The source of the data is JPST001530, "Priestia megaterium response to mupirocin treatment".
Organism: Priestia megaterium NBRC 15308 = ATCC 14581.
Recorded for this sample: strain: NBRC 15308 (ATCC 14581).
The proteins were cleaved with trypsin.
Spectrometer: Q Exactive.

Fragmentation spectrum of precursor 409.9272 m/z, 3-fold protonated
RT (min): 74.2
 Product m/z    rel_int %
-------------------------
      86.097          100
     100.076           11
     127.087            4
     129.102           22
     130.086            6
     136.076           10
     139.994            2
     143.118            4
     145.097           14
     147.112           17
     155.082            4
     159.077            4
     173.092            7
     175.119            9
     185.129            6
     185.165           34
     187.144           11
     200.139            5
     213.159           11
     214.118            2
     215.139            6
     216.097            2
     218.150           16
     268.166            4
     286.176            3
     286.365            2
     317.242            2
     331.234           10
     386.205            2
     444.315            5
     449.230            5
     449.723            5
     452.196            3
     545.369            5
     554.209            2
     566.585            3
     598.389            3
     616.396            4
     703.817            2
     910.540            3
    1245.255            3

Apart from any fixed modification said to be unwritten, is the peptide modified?
Negative.

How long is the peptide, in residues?
Peptide length = 13 residues.

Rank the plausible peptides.
VIATGGLATLIAK [0.99]

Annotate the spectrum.
Imm-L/I (86.097), y1-H2O (129.102), y1-NH3 (130.086), internal AT-CO (145.097), y1 (147.112), internal AT-H2O (155.082), internal TG (159.077), internal AT (173.092), internal IA (185.129), a2 (185.165), internal TL-CO (187.144), y2-H2O (200.139), b2 (213.159), internal TL (215.139), internal TGG (216.097), y2 (218.150), internal IAT-H2O (268.166), internal IAT (286.176), y3 (331.234), y4 (444.315), y5 (545.369), y6-H2O (598.389), y6 (616.396)